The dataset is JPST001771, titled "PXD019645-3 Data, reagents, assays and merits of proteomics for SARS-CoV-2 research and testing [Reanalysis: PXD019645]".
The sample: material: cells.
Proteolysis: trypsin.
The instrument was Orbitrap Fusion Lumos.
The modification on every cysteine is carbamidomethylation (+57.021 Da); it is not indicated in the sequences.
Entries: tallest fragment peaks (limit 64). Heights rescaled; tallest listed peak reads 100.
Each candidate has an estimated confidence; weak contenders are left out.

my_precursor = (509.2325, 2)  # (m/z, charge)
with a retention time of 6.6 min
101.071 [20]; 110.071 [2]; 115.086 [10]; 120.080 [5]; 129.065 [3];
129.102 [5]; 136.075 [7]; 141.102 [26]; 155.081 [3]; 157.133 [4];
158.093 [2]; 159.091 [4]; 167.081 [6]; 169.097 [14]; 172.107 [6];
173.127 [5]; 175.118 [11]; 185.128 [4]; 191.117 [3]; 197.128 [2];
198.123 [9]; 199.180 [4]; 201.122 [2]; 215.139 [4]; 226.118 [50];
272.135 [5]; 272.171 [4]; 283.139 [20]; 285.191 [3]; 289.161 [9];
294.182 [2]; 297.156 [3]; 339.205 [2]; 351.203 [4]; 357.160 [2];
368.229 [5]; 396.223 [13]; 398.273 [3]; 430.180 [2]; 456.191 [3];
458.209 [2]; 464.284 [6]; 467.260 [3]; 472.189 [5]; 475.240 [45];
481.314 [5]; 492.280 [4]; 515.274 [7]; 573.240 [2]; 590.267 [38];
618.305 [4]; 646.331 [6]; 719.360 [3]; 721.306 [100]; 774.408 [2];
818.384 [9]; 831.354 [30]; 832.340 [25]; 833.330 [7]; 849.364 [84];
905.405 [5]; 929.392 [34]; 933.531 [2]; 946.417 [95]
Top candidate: APQMDWNR (prob. 0.99)
Modified residues: none | Monoisotopic mass: 1016.4498 Da | Share of listed intensity explained: 75% | Order not fixed by the main ion series: none
Fragment assignments: 101.071 = imm(Q); 141.102 = a2; 158.093 = y1-17; 159.091 = imm(W); 169.097 = b2; 175.118 = y1; 198.123 = internal PQ-28; 226.118 = internal PQ; 272.135 = y2-17; 289.161 = y2; 297.156 = b3; 357.160 = internal PQM; 458.209 = y3-17; 475.240 = y3; 573.240 = y4-17; 590.267 = y4; 721.306 = y5; 831.354 = y6-18; 832.340 = y6-17; 849.364 = y6; 929.392 = y7-17; 946.417 = y7